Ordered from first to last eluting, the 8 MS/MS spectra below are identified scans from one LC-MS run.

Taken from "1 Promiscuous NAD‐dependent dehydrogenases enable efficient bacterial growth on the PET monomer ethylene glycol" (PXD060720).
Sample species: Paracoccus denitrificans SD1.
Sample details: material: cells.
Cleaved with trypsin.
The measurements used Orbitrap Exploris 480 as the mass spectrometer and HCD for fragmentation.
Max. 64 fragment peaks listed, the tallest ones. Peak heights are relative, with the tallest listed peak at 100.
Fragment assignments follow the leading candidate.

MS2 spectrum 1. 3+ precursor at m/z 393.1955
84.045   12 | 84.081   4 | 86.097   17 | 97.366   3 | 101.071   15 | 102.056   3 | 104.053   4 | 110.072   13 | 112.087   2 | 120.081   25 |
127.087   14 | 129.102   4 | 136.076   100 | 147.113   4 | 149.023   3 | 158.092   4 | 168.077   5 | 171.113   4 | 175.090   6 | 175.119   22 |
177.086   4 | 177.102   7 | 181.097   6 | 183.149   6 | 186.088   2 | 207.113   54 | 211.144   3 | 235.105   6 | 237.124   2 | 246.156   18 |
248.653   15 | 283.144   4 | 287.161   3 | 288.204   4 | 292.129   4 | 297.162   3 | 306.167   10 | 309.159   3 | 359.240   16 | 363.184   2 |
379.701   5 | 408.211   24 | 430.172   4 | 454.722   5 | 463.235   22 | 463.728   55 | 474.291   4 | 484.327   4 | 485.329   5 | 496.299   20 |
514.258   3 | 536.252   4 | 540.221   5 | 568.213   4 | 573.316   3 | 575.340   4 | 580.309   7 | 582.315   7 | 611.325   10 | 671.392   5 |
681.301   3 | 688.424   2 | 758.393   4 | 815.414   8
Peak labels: {"y1 +R": 175.119, "y2 +A": 246.156, "y3 +I": 359.240, "y4 +H": 496.299, "y4 2+": 248.653, "y5 +D": 611.325, "y5 2+": 306.167, "y6 +F": 758.393, "y6 2+": 379.701, "y7 +G": 815.414, "y7 2+": 408.211, "b2 +AY": 235.105, "y1-NH3": 158.092, "y5-H2O 2+": 297.162, "y8-H2O 2+": 463.235, "y8-NH3 2+": 463.728, "a2": 207.113, "internal QG": 186.088, "internal YQ": 292.129, "imm. Q-NH3": 84.045, "imm. L/I": 86.097, "imm. Q": 101.071, "imm. H": 110.072, "imm. R-NH3": 112.087, "imm. F": 120.081, "imm. Y": 136.076}
Best candidate: AYQGFDHIAR - 99%

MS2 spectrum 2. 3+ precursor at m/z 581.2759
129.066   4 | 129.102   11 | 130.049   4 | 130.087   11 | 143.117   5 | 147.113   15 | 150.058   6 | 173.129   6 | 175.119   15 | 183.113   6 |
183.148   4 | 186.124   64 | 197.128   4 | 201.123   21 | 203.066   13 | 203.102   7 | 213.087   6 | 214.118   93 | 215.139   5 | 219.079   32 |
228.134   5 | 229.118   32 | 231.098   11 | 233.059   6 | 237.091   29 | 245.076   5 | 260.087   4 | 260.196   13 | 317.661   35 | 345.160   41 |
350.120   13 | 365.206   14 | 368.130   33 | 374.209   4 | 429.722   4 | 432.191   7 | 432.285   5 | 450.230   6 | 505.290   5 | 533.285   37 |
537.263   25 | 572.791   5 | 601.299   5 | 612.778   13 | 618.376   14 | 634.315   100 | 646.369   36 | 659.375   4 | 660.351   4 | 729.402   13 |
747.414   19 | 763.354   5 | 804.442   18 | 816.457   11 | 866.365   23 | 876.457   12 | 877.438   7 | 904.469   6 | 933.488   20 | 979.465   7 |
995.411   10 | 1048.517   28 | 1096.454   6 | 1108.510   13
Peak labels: {"y1 +R": 175.119, "y4 +TSS": 450.230, "y5 +S": 537.263, "y6 +P": 634.315, "y6 2+": 317.661, "y7 +E": 763.354, "y8 +C": 866.365, "y9 +E": 995.411, "y10 +T": 1096.454, "b5": 533.285, "b6 +I": 646.369, "b7 +T": 747.414, "b7 2+": 374.209, "b8 +E": 876.457, "b9 +C": 979.465, "b10 +E": 1108.510, "b7-H2O": 729.402, "b7-H2O 2+": 365.206, "b8-H2O 2+": 429.722, "a5": 505.290, "a6": 618.376, "internal GGV": 214.118}
Best candidate: RYGGVITECEPSTSSR - 90%
Apparently also in the isolation window: LDEGDTVTALK/2 at m/z 581.30, with y1 147.113, b2 229.118, y2 260.196, y4 432.285, y8 804.442, y9 933.488, y10 1048.517

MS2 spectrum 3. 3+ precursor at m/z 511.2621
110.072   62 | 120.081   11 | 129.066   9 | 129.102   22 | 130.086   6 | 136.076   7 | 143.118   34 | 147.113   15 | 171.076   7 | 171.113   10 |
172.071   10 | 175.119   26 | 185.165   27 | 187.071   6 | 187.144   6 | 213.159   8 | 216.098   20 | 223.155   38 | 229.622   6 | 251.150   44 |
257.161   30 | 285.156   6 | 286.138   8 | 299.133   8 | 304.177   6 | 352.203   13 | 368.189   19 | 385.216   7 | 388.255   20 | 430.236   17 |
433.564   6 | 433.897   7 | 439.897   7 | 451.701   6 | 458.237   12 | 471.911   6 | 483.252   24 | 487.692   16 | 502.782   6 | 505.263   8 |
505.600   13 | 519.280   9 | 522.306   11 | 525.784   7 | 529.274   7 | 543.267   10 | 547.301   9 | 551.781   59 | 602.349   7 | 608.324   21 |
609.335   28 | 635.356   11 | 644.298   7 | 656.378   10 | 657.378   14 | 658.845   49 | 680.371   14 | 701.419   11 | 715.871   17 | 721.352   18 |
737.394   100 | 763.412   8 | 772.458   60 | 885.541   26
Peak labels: {"y1 +R": 175.119, "y4 +PQF": 547.301, "y5 2+ +R": 352.203, "y7 2+ +FD": 483.252, "y8 2+ +H": 551.781, "y9 2+ +L": 608.324, "y10 2+ +T": 658.845, "y11 2+ +N": 715.871, "b2 +TN": 216.098, "b4 +TL": 430.236, "y2-H2O": 304.177, "y8-NH3 2+": 543.267, "b3-H2O": 299.133, "precursor-H2O 3+": 505.263, "imm. H": 110.072, "imm. F": 120.081, "precursor-H2O 3+ isotope": 505.600}
Best candidate: TNTLHFDRPQFR - 99%

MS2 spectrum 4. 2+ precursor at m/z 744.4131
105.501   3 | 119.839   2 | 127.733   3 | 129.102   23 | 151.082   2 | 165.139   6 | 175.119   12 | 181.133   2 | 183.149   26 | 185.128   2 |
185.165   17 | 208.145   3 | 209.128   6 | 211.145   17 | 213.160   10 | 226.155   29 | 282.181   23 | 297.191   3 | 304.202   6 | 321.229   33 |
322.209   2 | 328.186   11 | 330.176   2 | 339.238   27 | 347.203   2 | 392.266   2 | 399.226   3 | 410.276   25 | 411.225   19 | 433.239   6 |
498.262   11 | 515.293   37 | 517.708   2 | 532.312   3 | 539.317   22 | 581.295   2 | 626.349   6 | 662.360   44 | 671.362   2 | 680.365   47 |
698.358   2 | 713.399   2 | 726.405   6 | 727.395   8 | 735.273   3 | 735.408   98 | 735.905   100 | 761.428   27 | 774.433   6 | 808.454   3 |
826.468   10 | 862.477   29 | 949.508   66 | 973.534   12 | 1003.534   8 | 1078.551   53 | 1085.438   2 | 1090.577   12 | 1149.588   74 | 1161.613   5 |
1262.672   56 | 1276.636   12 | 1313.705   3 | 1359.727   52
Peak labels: {"y1 +R": 175.119, "y3 +AT": 347.203, "y5 +PA": 515.293, "y6 +F": 662.360, "y7 +V": 761.428, "y8 +T": 862.477, "y9 +S": 949.508, "y10 +E": 1078.551, "y11 +A": 1149.588, "y12 +L": 1262.672, "y13 +P": 1359.727, "y13 2+": 680.365, "b2 +KP": 226.155, "b3 +L": 339.238, "b4 +A": 410.276, "b5 +E": 539.317, "b6 +S": 626.349, "b7 +T": 727.395, "b8 +V": 826.468, "b9 +F": 973.534, "b13": 1313.705, "y3-NH3": 330.176, "y5-NH3": 498.262, "y13-H2O 2+": 671.362, "b2-H2O": 208.145, "b2-NH3": 209.128, "b3-H2O": 321.229, "b3-NH3": 322.209, "b4-H2O": 392.266, "b8-H2O": 808.454, "precursor-H2O 2+": 735.408, "precursor-NH3 2+": 735.905, "internal PL-CO": 183.149, "internal LA": 185.128, "internal PL": 211.145, "internal PLA": 282.181, "internal PLAE": 411.225}
Best candidate: KPLAESTVFPAATR - 99%
Apparently also in the isolation window: VLDASTQEIVNTAK/2 at m/z 744.90, with b2 213.160, b3 328.186, b4 399.226, y4 433.239, y5 532.312, y7 774.433, y9 1003.534, y10 1090.577, y11 1161.613, y12 1276.636

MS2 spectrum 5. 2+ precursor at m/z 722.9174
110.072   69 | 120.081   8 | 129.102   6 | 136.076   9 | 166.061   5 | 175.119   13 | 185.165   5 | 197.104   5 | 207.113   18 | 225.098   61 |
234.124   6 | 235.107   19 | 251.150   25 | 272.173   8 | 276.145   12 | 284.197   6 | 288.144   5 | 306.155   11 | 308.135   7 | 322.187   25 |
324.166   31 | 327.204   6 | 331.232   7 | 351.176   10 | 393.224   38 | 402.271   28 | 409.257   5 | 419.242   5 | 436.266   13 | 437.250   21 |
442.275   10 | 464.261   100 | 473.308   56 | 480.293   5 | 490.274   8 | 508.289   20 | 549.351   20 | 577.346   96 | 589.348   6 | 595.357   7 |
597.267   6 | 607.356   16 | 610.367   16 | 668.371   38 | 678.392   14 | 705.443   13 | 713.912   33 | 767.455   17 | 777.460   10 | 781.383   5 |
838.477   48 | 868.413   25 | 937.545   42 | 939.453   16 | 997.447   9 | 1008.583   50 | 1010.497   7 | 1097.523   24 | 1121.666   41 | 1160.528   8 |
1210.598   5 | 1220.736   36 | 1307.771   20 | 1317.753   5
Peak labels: {"y1 +R": 175.119, "y2 +P": 272.173, "y4 +AV": 442.275, "y6 +PE": 668.371, "y8 +AV": 838.477, "y9 +V": 937.545, "y10 +A": 1008.583, "y11 +L": 1121.666, "y12 +V": 1220.736, "y13 +S": 1307.771, "b2 +HS": 225.098, "b3 +V": 324.166, "b4 +L": 437.250, "b5 +A": 508.289, "b6 +V": 607.356, "b7 +A": 678.392, "b8 +V": 777.460, "b3-H2O": 306.155, "b4-H2O": 419.242, "b5-H2O": 490.274, "b6-H2O": 589.348, "a2": 197.104, "a4": 409.257, "a5": 480.293, "precursor-H2O 2+": 713.912, "internal VLA": 284.197, "imm. H": 110.072}
Best candidate: HSVLAVAVPEAVPR - 99%
Apparently also in the isolation window: SFISAASFQETTR/2 at m/z 722.86, with b2 235.107, y6 781.383, y7 868.413, b9 939.453, y10 1097.523, y11 1210.598

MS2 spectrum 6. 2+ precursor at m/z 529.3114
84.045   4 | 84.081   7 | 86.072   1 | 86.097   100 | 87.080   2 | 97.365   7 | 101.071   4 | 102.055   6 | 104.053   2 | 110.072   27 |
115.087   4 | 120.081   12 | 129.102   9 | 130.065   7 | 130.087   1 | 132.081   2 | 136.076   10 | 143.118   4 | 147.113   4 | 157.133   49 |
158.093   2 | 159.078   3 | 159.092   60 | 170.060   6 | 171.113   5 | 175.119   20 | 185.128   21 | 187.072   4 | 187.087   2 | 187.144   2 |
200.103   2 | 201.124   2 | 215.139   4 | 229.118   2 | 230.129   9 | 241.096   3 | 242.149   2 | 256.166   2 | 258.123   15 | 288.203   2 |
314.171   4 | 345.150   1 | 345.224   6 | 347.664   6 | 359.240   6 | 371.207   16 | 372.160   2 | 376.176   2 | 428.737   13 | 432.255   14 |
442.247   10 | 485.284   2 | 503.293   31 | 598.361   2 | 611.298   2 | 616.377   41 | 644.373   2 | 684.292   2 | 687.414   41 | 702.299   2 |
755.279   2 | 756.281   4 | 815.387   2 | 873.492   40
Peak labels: {"y1 +R": 175.119, "y2 +L": 288.203, "y3 +G": 345.224, "y4 +S": 432.255, "y5 +A": 503.293, "y6 +L": 616.377, "y7 +A": 687.414, "y8 +W": 873.492, "b2 +AI": 185.128, "b3 +W": 371.207, "b4 +A": 442.247, "y1-NH3": 158.093, "y5-H2O": 485.284, "y6-H2O": 598.361, "y8-NH3 2+": 428.737, "a2": 157.133, "internal GL-CO": 143.118, "internal AS": 159.078, "internal GL": 171.113, "internal WA-CO": 230.129, "internal ALA": 256.166, "internal WA": 258.123, "imm. L/I": 86.097, "imm. W": 159.092}
Best candidate: AIWALASGLR - 99%

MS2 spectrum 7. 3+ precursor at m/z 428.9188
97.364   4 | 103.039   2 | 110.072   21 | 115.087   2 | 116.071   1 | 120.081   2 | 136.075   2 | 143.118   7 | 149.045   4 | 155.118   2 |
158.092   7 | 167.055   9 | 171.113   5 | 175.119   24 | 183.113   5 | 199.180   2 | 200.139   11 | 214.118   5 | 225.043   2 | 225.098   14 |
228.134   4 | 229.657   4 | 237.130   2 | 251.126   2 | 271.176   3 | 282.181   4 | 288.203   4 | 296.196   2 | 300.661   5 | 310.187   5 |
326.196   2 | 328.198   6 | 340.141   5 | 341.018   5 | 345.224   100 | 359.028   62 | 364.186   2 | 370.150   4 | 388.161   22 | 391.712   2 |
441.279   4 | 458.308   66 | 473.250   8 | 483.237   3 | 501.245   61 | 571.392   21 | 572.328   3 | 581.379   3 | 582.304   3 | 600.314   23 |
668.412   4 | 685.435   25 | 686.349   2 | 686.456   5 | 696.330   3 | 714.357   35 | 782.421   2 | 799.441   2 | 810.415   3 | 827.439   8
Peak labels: {"y1 +R": 175.119, "y2 +I": 288.203, "y3 +G": 345.224, "y4 +L": 458.308, "y4 2+": 229.657, "y5 +L": 571.392, "y6 +N": 685.435, "b2 +HS": 225.098, "b3 +Y": 388.161, "b4 +L": 501.245, "b4 2+": 251.126, "b5 +V": 600.314, "b5 2+": 300.661, "b6 +N": 714.357, "b7 +L": 827.439, "y1-NH3": 158.092, "y2-NH3": 271.176, "y3-NH3": 328.198, "y4-NH3": 441.279, "y6-NH3": 668.412, "b3-H2O": 370.150, "b4-H2O": 483.237, "b5-H2O": 582.304, "b7-NH3": 810.415, "a4": 473.250, "a7": 799.441, "internal LG-CO": 143.118, "internal LG": 171.113, "internal NL-CO": 200.139, "internal VN": 214.118, "internal NL": 228.134, "internal SYL": 364.186, "imm. H": 110.072, "imm. Y": 136.075}
Best candidate: HSYLVNLLGIR - 99%

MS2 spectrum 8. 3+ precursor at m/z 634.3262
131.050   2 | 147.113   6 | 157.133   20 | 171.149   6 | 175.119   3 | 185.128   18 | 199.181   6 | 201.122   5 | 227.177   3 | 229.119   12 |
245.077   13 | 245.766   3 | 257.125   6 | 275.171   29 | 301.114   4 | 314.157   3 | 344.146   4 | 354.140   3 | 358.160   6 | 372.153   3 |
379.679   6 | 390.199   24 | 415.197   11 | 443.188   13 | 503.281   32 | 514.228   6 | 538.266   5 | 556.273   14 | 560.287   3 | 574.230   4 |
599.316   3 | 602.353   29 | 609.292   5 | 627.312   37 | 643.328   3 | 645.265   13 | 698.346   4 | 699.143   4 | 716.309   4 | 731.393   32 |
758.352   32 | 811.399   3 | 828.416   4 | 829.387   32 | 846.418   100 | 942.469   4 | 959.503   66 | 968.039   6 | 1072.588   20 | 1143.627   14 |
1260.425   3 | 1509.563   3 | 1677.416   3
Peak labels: {"y1 +K": 147.113, "y3 +GA": 275.171, "y4 +D": 390.199, "y5 +L": 503.281, "y6 +V": 602.353, "y7 +E": 731.393, "y8 +D": 846.418, "y9 +L": 959.503, "y10 +L": 1072.588, "y11 +A": 1143.627, "b2 +LA": 185.128, "b7": 556.273, "b8 +A": 627.312, "b9 +M": 758.352, "b10 +A": 829.387, "b11 +L": 942.469, "y2-NH3": 201.122, "y8-H2O": 828.416, "y8-NH3 2+": 415.197, "b7-H2O": 538.266, "b8-H2O": 609.292, "a2": 157.133, "a8": 599.316, "internal LL-CO": 199.181, "internal LL": 227.177, "internal LD": 229.119, "internal DE": 245.077, "internal GGAA": 257.125, "internal ADGG": 301.114, "internal DEV": 344.146, "internal LDE": 358.160}
Best candidate: LADGGAAAMALLDEVLDGAK - 99%